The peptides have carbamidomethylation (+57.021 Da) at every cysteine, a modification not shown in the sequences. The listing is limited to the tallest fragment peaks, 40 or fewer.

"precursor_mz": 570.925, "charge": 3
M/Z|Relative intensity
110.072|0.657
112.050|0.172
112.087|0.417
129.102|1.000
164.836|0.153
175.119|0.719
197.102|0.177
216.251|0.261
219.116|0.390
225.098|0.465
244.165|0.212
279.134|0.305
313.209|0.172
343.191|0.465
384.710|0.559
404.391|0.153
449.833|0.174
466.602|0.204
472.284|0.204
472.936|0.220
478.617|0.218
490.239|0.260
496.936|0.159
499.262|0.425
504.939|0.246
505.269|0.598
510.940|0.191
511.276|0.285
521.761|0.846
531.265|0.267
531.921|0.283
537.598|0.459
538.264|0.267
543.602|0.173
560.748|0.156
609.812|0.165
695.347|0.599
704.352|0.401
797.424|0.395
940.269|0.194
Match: not identified

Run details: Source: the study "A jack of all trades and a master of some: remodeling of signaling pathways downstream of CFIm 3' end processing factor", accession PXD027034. The sample derives from Homo sapiens. The data come from Q Exactive HF.